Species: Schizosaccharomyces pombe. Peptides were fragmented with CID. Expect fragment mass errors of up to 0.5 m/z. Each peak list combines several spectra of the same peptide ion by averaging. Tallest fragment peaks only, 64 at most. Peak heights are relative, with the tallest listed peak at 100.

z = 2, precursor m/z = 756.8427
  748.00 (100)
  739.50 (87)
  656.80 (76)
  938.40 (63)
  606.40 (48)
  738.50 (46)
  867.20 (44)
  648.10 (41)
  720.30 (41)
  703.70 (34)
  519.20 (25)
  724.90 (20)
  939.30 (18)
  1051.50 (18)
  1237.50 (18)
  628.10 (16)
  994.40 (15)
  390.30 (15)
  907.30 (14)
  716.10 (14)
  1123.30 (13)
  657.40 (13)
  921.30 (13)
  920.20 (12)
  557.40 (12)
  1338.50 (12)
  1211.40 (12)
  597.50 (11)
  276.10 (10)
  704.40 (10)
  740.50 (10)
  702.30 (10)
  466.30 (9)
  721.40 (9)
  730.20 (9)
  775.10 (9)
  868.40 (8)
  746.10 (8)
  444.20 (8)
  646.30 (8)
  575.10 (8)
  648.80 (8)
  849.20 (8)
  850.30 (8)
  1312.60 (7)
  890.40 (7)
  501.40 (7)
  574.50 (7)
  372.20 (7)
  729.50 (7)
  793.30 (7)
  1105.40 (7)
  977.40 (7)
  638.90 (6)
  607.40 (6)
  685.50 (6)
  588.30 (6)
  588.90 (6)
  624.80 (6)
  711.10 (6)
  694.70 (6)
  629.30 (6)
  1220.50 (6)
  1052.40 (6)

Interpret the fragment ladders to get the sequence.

The precursor at m/z 756.8427 with charge 2+ has a neutral mass of 1511.671 Da.

y ions in order from the C-terminus, measured from water plus a proton (19.018):
y2 276.10: +257.08 = perhaps A + W, or E + K/Q, or R + T (order unknown)
y3 390.30: +114.20 = N
y4 519.20: +128.90 = E
y6 720.30: +201.10 = perhaps N + S (order unknown)
y7 867.20: +146.90 = a gap consistent with F, or M(+15.99)
y8 938.40: +71.20 = A
y9 1051.50: +113.10 = L/I
y ion 1211.40: +159.90 = perhaps C + G (order unknown)
y ion 1312.60: +101.20 = T
Last y ion to MH+: 200.08 = perhaps A + E, or C + P, or L/I + S, or T + V (order unknown)

The b series is read from the N-terminus and starts from a proton (1.007):
b ion 646.30: +645.29 = a gap, left open
b ion 793.30: +147.00 = a gap consistent with F, or M(+15.99)
b ion 907.30: +114.00 = N
b ion 994.40: +87.10 = S
b ion 1237.50: +243.10 = perhaps D + K/Q, or E + N, or G + W, or R + S (order unknown)
b ion 1338.50: +101.00 = T
What remains between the final b ion and the whole peptide (MH+, less water)? 156.17 = R

These singly charged ions give only part of the sequence: [gap 200.08]T[gap 159.90]LA[gap 147.00]NSENTR. Each L may be isoleucine.

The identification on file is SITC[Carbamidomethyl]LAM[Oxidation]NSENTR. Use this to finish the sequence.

200.08 = SI (calculated 200.116)
159.90 = C[Carbamidomethyl] (calculated 160.031)
147.00 = M[Oxidation] (calculated 147.035)
The whole peptide comes to 1511.671 Da, against 1511.671 measured.

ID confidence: 0.99
Explained peaks: 276.10 (y2), 390.30 (y3), 519.20 (y4), 720.30 (y6), 867.20 (y7), 938.40 (y8), 1051.50 (y9), 1211.40 (y10), 1312.60 (y11), 656.80 (y11++), 646.30 (b6), 793.30 (b7), 907.30 (b8), 994.40 (b9), 1237.50 (b11), 1338.50 (b12), 372.20 (y3-H2O), 588.30 (y5-H2O), 702.30 (y6-H2O), 921.30 (y8-NH3), 704.40 (y12-H2O++), 444.20 (b4-H2O), 557.40 (b5-H2O), 890.40 (b8-NH3), 977.40 (b9-NH3), 1105.40 (b10-H2O), 1220.50 (b11-NH3), 606.40 (y5 or y10++), 748.00 (precursor-H2O++), 721.40 (y6 M+1), 939.30 (y8 M+1), 1052.40 (y9 M+1)